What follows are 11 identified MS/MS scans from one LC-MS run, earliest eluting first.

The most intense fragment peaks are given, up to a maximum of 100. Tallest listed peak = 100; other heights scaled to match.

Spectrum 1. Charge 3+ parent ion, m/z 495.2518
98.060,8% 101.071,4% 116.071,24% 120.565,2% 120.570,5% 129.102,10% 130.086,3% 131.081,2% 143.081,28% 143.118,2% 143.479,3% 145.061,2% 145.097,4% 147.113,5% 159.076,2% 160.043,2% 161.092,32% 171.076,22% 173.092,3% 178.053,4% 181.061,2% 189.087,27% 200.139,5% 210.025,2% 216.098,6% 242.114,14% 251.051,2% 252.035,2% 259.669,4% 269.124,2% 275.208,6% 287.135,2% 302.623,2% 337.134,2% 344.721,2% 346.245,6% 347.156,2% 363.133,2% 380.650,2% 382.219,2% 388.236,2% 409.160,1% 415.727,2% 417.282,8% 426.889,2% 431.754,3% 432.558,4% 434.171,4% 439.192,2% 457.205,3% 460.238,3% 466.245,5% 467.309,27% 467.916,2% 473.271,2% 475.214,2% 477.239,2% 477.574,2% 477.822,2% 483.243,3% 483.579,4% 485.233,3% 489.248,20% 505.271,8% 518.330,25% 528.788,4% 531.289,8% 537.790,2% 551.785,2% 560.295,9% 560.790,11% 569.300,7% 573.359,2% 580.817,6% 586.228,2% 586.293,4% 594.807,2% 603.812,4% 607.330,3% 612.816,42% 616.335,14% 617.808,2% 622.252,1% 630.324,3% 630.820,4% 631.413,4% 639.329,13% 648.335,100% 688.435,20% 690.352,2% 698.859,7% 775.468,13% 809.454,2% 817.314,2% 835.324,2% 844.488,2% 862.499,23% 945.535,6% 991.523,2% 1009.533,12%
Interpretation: STASQM(+15.99)SSGITAAKK
ID confidence: 99%
Precursor error: -0.8 ppm; Intensity explained: 78%; Bond coverage: 14 of 14
Ion assignments:
y1 +K 147.113
y2 +K 275.208
y3 +A 346.245
y4 +A 417.282
y5 +T 518.330
y5(2+) 259.669
y6 +I 631.413
y7 +G 688.435
y7(2+) 344.721
y8 +S 775.468
y8(2+) 388.236
y9 +S 862.499
y9(2+) 431.754
y10 +M(+15.99) 1009.533
y10(2+) 505.271
y11(2+) +Q 569.300
y12(2+) +S 612.816
y13(2+) +A 648.335
y13(3+) 432.558
y14(2+) +T 698.859
y14(3+) 466.245
b2 +ST 189.087
b4 +AS 347.156
b5 +Q 475.214
b6 +M(+15.99) 622.252
y1-18 129.102
y1-17 130.086
y9-18 844.488
y10-64 945.535
y10-18 991.523
y10-64(2+) 473.271
y11-18(2+) 560.295
y11-17(2+) 560.790
y12-64(2+) 580.817
y12-18(2+) 603.812
y13-64(2+) 616.335
y13-18(2+) 639.329
y14-17(2+) 690.352
b2-18 171.076
b3-18 242.114
b5-18 457.205
b9-18 835.324
a2 161.092
parent-18(3+) 489.248
int AS-28 131.081
int AA 143.081
int SG 145.061
int TA-28 145.097
int AS 159.076
int TA 173.092
int AK 200.139
int SQ 216.098
int ASQ-18 269.124
int ASQ 287.135
int SQM(+15.99) 363.133
int ASQM(+15.99) 434.171
imm Q 101.071

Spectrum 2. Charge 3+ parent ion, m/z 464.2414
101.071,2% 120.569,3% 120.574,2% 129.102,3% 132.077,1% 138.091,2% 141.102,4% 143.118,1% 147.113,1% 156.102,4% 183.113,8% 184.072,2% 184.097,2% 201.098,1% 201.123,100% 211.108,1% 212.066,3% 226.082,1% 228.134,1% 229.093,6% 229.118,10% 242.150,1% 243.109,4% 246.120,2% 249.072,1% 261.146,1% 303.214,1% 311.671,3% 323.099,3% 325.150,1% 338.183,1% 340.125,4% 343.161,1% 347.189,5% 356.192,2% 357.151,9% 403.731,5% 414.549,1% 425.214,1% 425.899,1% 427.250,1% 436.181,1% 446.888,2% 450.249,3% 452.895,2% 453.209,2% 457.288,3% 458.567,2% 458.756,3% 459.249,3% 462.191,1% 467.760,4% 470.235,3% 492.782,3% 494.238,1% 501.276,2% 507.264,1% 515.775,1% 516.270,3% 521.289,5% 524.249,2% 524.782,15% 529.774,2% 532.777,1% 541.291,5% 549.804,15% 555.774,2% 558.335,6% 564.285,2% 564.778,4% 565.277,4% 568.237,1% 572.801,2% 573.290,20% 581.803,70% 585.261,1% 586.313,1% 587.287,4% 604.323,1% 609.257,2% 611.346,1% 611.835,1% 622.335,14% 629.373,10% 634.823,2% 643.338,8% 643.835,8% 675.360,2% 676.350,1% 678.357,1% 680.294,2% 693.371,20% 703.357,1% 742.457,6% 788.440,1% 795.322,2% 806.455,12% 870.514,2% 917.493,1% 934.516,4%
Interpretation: DLNNQLATAM(+15.99)RK
ID confidence: 99%
Precursor error: -0.8 ppm; Intensity explained: 77%; Bond coverage: 11 of 11
Ion assignments:
y1 +K 147.113
y2 +R 303.214
y3 +M(+15.99) 450.249
y4 +A 521.289
y4(2+) 261.146
y5 +T 622.335
y5(2+) 311.671
y6 +A 693.371
y6(2+) 347.189
y7 +L 806.455
y7(2+) 403.731
y8 +Q 934.516
y8(2+) 467.760
y9(2+) +N 524.782
y10(2+) +N 581.803
y11(3+) +L 425.899
b2 +DL 229.118
b3 +N 343.161
b5 +NQ 585.261
y1-18 129.102
y4-64 457.288
y5-64 558.335
y5-18 604.323
y6-64 629.373
y6-18 675.360
y6-17 676.350
y6-18(2+) 338.183
y7-64 742.457
y7-18 788.440
y8-64 870.514
y8-17 917.493
y8-18(2+) 458.756
y8-17(2+) 459.249
y9-64(2+) 492.782
y9-18(2+) 515.775
y9-17(2+) 516.270
y10-64(2+) 549.804
y10-18(2+) 572.801
y10-17(2+) 573.290
b2-18 211.108
b3-18 325.150
b5-17 568.237
a2 201.123
parent-17(3+) 458.567
int NN-28 201.098
int LN 228.134
int NN 229.093
int QL 242.150
int NQ 243.109
int NQL 356.192
int NNQ 357.151
int LNNQ 470.235
imm Q 101.071

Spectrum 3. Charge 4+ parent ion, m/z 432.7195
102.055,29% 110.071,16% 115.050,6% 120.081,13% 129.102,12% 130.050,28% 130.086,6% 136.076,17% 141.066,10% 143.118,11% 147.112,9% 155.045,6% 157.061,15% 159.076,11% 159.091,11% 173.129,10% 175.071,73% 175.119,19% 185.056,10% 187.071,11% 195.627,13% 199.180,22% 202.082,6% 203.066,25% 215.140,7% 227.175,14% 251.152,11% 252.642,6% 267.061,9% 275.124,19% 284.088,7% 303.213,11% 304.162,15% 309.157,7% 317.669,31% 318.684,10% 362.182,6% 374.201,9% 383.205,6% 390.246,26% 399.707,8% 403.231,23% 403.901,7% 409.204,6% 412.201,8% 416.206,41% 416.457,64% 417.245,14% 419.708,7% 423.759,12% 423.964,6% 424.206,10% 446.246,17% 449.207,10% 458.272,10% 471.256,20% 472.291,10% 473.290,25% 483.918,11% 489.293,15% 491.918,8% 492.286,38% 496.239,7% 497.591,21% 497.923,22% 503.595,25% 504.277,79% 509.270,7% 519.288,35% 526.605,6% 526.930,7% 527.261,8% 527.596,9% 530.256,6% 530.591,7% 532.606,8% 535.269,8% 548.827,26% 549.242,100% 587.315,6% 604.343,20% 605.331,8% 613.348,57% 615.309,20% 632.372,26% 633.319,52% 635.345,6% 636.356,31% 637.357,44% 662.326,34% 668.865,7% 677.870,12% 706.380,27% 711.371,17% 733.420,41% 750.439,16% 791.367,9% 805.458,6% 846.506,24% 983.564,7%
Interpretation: DSNGEEIHLTLESRK
ID confidence: 99%
Precursor error: +0.2 ppm; Intensity explained: 33%; Bond coverage: 13 of 14
Ion assignments:
y1 +K 147.112
y2 +R 303.213
y3 +S 390.246
y3(2+) 195.627
y4 +E 519.288
y5 +L 632.372
y6 +T 733.420
y7 +L 846.506
y7(2+) 423.759
y8 +H 983.564
y8(2+) 492.286
y9(2+) +I 548.827
y10(2+) +E 613.348
y11(2+) +E 677.870
y12(2+) +G 706.380
y12(3+) 471.256
y13(3+) +N 509.270
b2 +DS 203.066
y1-18 129.102
y1-17 130.086
y10-18(2+) 604.343
y11-18(2+) 668.865
b2-18 185.056
a2 175.071
imm E 102.055
imm H 110.071

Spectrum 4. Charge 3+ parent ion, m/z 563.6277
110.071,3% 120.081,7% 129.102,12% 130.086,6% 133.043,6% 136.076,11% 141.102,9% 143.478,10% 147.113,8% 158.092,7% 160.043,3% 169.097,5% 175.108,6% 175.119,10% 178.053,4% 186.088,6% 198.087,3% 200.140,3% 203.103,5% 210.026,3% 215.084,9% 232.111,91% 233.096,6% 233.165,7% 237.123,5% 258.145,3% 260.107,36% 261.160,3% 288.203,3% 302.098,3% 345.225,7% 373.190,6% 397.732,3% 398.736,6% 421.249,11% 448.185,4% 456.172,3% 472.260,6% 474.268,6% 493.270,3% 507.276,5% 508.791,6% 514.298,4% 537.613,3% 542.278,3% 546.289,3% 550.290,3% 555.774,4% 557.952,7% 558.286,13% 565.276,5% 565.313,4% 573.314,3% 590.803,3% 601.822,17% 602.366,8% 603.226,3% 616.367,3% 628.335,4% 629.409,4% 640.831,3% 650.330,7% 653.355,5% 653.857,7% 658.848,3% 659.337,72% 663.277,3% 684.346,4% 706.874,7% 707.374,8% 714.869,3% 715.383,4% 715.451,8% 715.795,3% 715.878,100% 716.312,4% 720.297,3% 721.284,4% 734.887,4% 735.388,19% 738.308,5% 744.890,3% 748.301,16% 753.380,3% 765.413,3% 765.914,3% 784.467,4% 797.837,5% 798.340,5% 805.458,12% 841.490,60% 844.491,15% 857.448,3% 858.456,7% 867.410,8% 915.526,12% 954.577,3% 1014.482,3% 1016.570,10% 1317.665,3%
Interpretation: C(+57.02)VLNGETAEIKEGIR
ID confidence: 99%
Precursor error: +2.9 ppm; Intensity explained: 33%; Bond coverage: 13 of 14
Ion assignments:
y1 +R 175.119
y2 +I 288.203
y3 +G 345.225
y4 +E 474.268
y5 +K 602.366
y6 +I 715.451
y7 +E 844.491
y8 +A 915.526
y9 +T 1016.570
y9(2+) 508.791
y10(2+) +E 573.314
y11(2+) +G 601.822
y12(2+) +N 658.848
y13(2+) +L 715.383
b2 +C(+57.02)V 260.107
b3 +L 373.190
y1-17 158.092
y12-17(2+) 650.330
y13-17(2+) 706.874
a1 133.043
a2 232.111
parent-17(3+) 557.952
parent-17(3+) isotope 558.286
y13-17(2+) isotope 707.374

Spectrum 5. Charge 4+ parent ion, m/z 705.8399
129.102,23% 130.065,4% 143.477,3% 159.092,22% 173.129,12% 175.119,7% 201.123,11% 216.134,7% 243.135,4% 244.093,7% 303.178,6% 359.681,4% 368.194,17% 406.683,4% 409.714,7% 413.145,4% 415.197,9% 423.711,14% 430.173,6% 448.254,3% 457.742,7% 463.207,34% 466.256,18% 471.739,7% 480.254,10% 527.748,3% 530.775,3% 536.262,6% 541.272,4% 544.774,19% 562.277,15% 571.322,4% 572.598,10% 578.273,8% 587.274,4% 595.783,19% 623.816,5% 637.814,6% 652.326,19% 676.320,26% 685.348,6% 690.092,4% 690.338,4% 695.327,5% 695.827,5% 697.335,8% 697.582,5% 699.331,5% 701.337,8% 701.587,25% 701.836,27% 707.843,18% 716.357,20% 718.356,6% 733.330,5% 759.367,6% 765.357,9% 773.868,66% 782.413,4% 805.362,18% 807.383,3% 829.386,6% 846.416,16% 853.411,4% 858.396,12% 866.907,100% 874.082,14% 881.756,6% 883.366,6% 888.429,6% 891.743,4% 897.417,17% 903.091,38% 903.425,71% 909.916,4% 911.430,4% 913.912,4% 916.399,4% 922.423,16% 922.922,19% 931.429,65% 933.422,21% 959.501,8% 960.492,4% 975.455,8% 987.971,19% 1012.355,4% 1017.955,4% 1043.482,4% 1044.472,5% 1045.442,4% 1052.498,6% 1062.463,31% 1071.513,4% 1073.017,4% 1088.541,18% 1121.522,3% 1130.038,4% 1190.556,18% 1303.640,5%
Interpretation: ISKQNM(+15.99)QLEWDQLKEQENVC(+57.02)QR
ID confidence: 99%
Precursor error: -0.9 ppm; Intensity explained: 80%; Bond coverage: 19 of 21
Ion assignments:
y1 +R 175.119
y2 +Q 303.178
y3 +C(+57.02) 463.207
y4 +V 562.277
y5 +N 676.320
y6 +E 805.362
y7 +Q 933.422
y8 +E 1062.463
y9 +K 1190.556
y9(2+) 595.783
y10 +L 1303.640
y10(2+) 652.326
y11(2+) +Q 716.357
y12(2+) +D 773.868
y13(2+) +W 866.907
y13(3+) 578.273
y14(2+) +E 931.429
y15(2+) +L 987.971
y20(3+) 874.082
y21(3+) +S 903.091
b2 +IS 201.123
b5 +KQN 571.322
b6 +M(+15.99) 718.356
b6(2+) 359.681
b7 +Q 846.416
b7(2+) 423.711
b8 +L 959.501
b8(2+) 480.254
b9 +E 1088.541
b9(2+) 544.774
b10(2+) +W 637.814
b11(2+) +D 695.327
b17(2+) 1073.017
b18(2+) +N 1130.038
y7-17 916.399
y8-17 1045.442
y9-17(2+) 587.274
y11-17(2+) 707.843
y12-17(2+) 765.357
y13-17(2+) 858.396
y14-18(2+) 922.423
y14-17(2+) 922.922
y16-17(2+) 1043.482
b7-64 782.413
b7-17 829.386
b7-17(2+) 415.197
b8-17(2+) 471.739
b9-17 1071.513
b9-17(2+) 536.262
b13-17(2+) 807.383
b18-17(2+) 1121.522
a2 173.129
parent-18(4+) 701.337
parent-17(4+) 701.587
int SK 216.134
int LE 243.135
int DQ 244.093
int WDQ 430.173
imm W 159.092
b11(2+) isotope 695.827
parent-17(4+) isotope 701.836
y21(3+) isotope 903.425

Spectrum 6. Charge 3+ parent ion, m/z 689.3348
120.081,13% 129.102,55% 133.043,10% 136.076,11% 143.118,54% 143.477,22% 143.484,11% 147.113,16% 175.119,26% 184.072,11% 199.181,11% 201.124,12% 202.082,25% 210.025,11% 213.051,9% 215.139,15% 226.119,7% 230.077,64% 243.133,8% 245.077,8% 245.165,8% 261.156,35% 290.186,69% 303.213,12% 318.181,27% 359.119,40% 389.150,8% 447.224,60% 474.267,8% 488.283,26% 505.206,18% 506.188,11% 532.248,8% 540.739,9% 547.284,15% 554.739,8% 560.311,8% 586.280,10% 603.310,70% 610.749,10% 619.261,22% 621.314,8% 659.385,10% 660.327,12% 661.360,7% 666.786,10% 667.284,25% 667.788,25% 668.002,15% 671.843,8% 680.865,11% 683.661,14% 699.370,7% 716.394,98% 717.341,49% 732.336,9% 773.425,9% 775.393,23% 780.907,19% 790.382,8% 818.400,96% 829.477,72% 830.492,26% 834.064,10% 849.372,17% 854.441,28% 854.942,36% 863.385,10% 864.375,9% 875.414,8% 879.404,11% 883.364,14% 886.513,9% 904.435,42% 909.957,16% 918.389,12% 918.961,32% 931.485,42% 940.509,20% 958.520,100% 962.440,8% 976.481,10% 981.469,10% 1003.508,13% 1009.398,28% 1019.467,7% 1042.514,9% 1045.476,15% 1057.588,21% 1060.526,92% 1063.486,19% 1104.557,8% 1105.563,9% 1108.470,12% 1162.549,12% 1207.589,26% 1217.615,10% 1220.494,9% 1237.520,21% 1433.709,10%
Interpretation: NDEFKSQC(+57.02)VELIDNINK
ID confidence: 99%
Precursor error: +1.9 ppm; Intensity explained: 50%; Bond coverage: 13 of 16
Ion assignments:
y1 +K 147.113
y2 +N 261.156
y4 +NI 488.283
y5 +D 603.310
y6 +I 716.394
y7 +L 829.477
y8 +E 958.520
y9 +V 1057.588
y10 +C(+57.02) 1217.615
y13(2+) +KSQ 780.907
y14(2+) +F 854.441
y15(2+) +E 918.961
y16(2+) +D 976.481
b2 +ND 230.077
b3 +E 359.119
b4 +F 506.188
b7 +KSQ 849.372
b8 +C(+57.02) 1009.398
b8(2+) 505.206
b9 +V 1108.470
b9(2+) 554.739
b10 +E 1237.520
b10(2+) 619.261
y1-18 129.102
y5-17 586.280
y6-17 699.370
y8-18 940.509
y15-18(2+) 909.957
b2-17 213.051
b10-17 1220.494
b10-17(2+) 610.749
b11-17(2+) 667.284
a2 202.082
parent-17(3+) 683.661
int EL-28 215.139
int EL 243.133
int DE 245.077
int C(+57.02)VE 389.150
imm F 120.081
imm C(cam) 133.043
b11-17(2+) isotope 667.788
y14(2+) isotope 854.942

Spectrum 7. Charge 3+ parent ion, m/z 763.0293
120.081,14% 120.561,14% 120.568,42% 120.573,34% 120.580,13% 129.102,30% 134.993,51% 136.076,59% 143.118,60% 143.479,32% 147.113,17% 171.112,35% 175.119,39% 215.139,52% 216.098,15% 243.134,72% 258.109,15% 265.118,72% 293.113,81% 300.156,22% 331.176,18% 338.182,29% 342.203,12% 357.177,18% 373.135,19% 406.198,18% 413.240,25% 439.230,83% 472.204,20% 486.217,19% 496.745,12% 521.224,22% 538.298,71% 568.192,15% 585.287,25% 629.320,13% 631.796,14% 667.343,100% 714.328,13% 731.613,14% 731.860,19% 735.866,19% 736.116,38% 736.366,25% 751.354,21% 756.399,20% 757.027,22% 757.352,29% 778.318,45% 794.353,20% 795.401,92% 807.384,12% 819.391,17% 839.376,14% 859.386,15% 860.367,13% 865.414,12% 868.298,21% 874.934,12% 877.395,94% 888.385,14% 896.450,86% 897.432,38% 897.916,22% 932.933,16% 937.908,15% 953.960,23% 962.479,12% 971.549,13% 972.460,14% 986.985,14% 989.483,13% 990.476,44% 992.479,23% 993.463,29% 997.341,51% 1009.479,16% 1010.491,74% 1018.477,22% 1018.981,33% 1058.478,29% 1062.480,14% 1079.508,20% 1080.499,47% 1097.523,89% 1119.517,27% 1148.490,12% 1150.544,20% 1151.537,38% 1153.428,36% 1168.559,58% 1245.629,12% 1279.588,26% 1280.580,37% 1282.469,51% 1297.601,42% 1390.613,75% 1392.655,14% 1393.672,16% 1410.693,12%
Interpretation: YELDQEVIEASNTQEVTYR
ID confidence: 99%
Precursor error: +0.4 ppm; Intensity explained: 61%; Bond coverage: 16 of 18
Ion assignments:
y1 +R 175.119
y2 +Y 338.182
y3 +T 439.230
y4 +V 538.298
y5 +E 667.343
y6 +Q 795.401
y7 +T 896.450
y8 +N 1010.491
y9 +S 1097.523
y10 +A 1168.559
y11 +E 1297.601
y12 +I 1410.693
b2 +YE 293.113
b3 +L 406.198
b4 +D 521.224
b6 +QE 778.318
b7 +V 877.395
b8 +I 990.476
b9 +E 1119.517
y8-18 992.479
y8-17 993.463
y8-18(2+) 496.745
y9-18 1079.508
y9-17 1080.499
y10-18 1150.544
y10-17 1151.537
y11-18 1279.588
y11-17 1280.580
y12-17 1393.672
y15-18(2+) 874.934
y16-17(2+) 932.933
y17-17(2+) 989.483
b7-18 859.386
b7-17 860.367
b8-18 972.460
a2 265.118
a8 962.479
parent-18(3+) 757.027
parent-17(3+) 757.352
int EL-28 215.139
int NT 216.098
int EL 243.134
int QE 258.109
int EVI 342.203
int LDQ 357.177
int DQE 373.135
int VIEA 413.240
int DQEV 472.204
int ELDQ 486.217
imm Y 136.076

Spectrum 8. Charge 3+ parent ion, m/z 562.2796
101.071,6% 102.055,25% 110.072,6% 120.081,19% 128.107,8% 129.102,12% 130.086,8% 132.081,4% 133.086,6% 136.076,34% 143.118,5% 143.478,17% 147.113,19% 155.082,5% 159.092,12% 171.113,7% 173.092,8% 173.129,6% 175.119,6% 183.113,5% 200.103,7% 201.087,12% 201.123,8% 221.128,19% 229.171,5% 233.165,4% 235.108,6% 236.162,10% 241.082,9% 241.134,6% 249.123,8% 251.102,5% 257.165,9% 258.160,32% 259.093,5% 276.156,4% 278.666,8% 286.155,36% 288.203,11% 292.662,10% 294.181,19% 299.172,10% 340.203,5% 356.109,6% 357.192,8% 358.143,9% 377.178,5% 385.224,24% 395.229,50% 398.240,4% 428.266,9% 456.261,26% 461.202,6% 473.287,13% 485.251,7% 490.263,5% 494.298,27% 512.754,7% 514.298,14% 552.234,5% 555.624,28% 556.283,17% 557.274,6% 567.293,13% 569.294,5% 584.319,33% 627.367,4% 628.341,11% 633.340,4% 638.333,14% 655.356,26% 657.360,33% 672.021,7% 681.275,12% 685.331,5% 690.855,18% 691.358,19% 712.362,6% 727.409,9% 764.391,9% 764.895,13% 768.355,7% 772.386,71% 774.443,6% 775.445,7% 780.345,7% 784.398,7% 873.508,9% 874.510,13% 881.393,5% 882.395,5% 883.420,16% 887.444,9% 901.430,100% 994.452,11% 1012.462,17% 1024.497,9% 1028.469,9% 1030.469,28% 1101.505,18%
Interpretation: WVVAQAEEDYVTFK
ID confidence: 99%
Precursor error: +1.5 ppm; Intensity explained: 64%; Bond coverage: 12 of 13
Ion assignments:
y1 +K 147.113
y2 +F 294.181
y3 +T 395.229
y4 +V 494.298
y5 +Y 657.360
y6 +D 772.386
y7 +E 901.430
y8 +E 1030.469
y9 +A 1101.505
b2 +WV 286.155
b3 +V 385.224
b4 +A 456.261
b5 +Q 584.319
b6 +A 655.356
b7 +E 784.398
b9 +ED 1028.469
y1-18 129.102
y1-17 130.086
y7-18 883.420
y8-18 1012.462
b5-17 567.293
b6-17 638.333
a2 258.160
a4 428.266
int VA-28 143.118
int VA 171.113
int AE-28 173.092
int VT-28 173.129
int VT-18 183.113
int AQ 200.103
int AE 201.087
int VT 201.123
int TF-28 221.128
int EE-18 241.082
int TF 249.123
int EE 259.093
int VAQ 299.172
int VVAQ 398.240
imm Q 101.071
imm E 102.055
imm F 120.081
imm Y 136.076
imm W 159.092
Looks chimeric with: EVM(+15.99)LLQATVEEM(+15.99)EK (3+, m/z 561.27): y2 276.156, y4 552.234, y5 681.275, y6 780.345, y7 881.393

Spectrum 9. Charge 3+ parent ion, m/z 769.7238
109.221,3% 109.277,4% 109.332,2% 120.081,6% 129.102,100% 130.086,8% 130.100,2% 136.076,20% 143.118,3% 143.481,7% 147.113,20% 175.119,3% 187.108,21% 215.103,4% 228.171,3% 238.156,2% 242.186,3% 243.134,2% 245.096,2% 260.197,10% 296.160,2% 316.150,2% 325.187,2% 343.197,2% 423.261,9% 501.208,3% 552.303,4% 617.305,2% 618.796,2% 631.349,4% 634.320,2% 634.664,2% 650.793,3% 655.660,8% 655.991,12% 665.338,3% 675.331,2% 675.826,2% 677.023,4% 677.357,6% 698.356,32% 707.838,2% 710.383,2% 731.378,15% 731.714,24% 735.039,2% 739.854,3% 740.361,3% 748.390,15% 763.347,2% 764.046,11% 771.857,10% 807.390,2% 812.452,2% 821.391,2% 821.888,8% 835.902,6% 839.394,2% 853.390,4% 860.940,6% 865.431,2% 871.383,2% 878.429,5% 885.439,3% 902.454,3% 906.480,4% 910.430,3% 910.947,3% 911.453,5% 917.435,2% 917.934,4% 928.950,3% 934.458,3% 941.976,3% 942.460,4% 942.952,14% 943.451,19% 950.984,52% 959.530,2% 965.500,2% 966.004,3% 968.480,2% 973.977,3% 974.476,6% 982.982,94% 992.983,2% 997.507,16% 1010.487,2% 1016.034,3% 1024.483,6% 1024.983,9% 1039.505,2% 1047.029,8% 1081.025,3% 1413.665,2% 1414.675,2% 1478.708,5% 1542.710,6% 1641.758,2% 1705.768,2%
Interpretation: DVKPM(+15.99)SQQFRDFFIEYLK
ID confidence: 99%
Precursor error: +3.9 ppm; Intensity explained: 73%; Bond coverage: 13 of 17
Ion assignments:
y1 +K 147.113
y2 +L 260.197
y3 +Y 423.261
y4 +E 552.303
y6 +FI 812.452
y7 +F 959.530
y13(2+) 860.940
y14(2+) +M(+15.99) 934.458
y15(2+) +P 982.982
y15(3+) 655.660
y16(2+) +K 1047.029
y16(3+) 698.356
y17(3+) +V 731.378
b2 +DV 215.103
b3 +K 343.197
b10(2+) 617.305
b13(2+) +DFF 821.888
b14(2+) +I 878.429
b15(2+) +E 942.952
b16(2+) +Y 1024.483
b17(2+) +L 1081.025
y1-18 129.102
y1-17 130.086
y2-18 242.186
y14-64(2+) 902.454
y15-64(2+) 950.984
y15-18(2+) 973.977
y15-17(2+) 974.476
b3-18 325.187
a2 187.108
parent-64(3+) 748.390
parent-17(3+) 764.046
imm F 120.081
imm Y 136.076
y15(3+) isotope 655.991
y17(3+) isotope 731.714
b15(2+) isotope 943.451
b16(2+) isotope 1024.983

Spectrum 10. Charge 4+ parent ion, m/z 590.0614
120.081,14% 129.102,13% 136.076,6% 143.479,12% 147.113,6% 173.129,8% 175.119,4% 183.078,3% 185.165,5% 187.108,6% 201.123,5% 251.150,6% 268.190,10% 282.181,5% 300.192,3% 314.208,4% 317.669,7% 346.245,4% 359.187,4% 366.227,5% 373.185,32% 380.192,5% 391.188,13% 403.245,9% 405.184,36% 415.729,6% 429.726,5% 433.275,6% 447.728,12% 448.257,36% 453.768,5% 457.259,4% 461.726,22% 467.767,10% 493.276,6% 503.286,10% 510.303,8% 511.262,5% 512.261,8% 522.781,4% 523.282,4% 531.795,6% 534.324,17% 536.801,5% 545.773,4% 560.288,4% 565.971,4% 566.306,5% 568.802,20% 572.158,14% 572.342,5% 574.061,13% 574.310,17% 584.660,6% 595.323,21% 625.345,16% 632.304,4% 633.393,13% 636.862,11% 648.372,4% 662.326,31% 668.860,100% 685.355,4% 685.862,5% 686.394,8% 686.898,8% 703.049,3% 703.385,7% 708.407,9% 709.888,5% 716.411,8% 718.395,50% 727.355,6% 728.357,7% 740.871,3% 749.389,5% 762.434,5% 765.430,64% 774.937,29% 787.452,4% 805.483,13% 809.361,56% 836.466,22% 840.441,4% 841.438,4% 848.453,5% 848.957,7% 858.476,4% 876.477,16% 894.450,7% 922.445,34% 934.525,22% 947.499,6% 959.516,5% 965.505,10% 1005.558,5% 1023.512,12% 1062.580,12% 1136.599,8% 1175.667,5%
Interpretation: GVRDYAM(+15.99)IVSLLM(+15.99)NEVTSAKK
ID confidence: 99%
Precursor error: +1.5 ppm; Intensity explained: 56%; Bond coverage: 15 of 20
Ion assignments:
y1 +K 147.113
y3 +AK 346.245
y4 +S 433.275
y5 +T 534.324
y6 +V 633.393
y7 +E 762.434
y8 +N 876.477
y9 +M(+15.99) 1023.512
y9(2+) 512.261
y10 +L 1136.599
y10(2+) 568.802
y11(2+) +L 625.345
y12(2+) +S 668.860
y13(2+) +V 718.395
y14(2+) +I 774.937
y15(2+) +M(+15.99) 848.453
y15(3+) 565.971
y17(2+) +YA 965.505
b6 662.326
b7 +M(+15.99) 809.361
b7(2+) 405.184
b8 +I 922.445
b8(2+) 461.726
b9(2+) +V 511.262
y8-18 858.476
y9-64 959.516
y10-64(2+) 536.801
y10-17(2+) 560.288
y12-64(2+) 636.862
y13-64(2+) 686.394
y13-17(2+) 709.888
b10-18(2+) 545.773
a2 129.102
a8 894.450
parent-64(4+) 574.061
int SL-28 173.129
int VS 187.108
int SL 201.123
int IVS-18 282.181
int IVS 300.192
int SLL 314.208
imm Y 136.076
y15(3+) isotope 566.306
parent-64(4+) isotope 574.310
y13-64(2+) isotope 686.898
y15(2+) isotope 848.957

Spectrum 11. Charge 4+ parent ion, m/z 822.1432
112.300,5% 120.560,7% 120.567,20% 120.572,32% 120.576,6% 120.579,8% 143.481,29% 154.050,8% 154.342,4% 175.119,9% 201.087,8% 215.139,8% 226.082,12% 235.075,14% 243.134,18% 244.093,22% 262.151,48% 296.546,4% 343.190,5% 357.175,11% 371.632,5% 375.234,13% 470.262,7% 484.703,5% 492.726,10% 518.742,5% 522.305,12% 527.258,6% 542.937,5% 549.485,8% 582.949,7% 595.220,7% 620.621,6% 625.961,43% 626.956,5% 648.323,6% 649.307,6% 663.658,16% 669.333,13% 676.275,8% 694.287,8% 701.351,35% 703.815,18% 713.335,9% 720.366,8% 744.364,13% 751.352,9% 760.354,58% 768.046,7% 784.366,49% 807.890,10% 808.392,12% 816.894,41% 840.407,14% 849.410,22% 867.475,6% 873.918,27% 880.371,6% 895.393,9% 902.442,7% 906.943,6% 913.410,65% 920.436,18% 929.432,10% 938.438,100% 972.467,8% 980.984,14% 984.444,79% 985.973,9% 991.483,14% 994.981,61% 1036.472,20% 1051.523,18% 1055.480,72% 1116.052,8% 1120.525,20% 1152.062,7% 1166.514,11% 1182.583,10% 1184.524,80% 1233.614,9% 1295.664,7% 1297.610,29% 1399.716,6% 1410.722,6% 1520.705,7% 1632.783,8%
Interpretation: SM(+15.99)C(+57.02)SLVWRPSADILNELIEAAEDM(+15.99)FISR
ID confidence: 99%
Precursor error: -2.4 ppm; Intensity explained: 73%; Bond coverage: 21 of 27
Ion assignments:
y1 +R 175.119
y2 +S 262.151
y3 +I 375.234
y4 +F 522.305
y5 +M(+15.99) 669.333
y6 +D 784.366
y7 +E 913.410
y8 +A 984.444
y8(2+) 492.726
y9 +A 1055.480
y10 +E 1184.524
y11 +I 1297.610
y11(2+) 649.307
b2 +SM(+15.99) 235.075
b5 +C(+57.02)SL 595.220
b6 +V 694.287
b7 +W 880.371
b8 +R 1036.472
b8(2+) 518.742
b12(2+) 703.815
b13(2+) +I 760.354
b14 +L 1632.783
b14(2+) 816.894
b15(2+) +N 873.918
b16(2+) +E 938.438
b17(2+) +L 994.981
b18(2+) +I 1051.523
b19(2+) +E 1116.052
y6-64 720.366
y7-64 849.410
y7-18 895.393
y9-64 991.483
y10-64 1120.525
y10-18 1166.514
y11-64 1233.614
b6-18 676.275
b8-64 972.467
b13-18(2+) 751.352
b14-18(2+) 807.890
b16-18(2+) 929.432
b17-18(2+) 985.973
int EA 201.087
int EL-28 215.139
int NE-18 226.082
int EL 243.134
int NE 244.093
int WR 343.190
int LNE 357.175
int ILNE 470.262
b14-18(2+) isotope 808.392

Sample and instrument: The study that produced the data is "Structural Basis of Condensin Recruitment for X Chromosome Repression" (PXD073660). The biological material was derived from Caenorhabditis elegans. The enzyme used for digestion was trypsin. The instrument used was Orbitrap Ascend.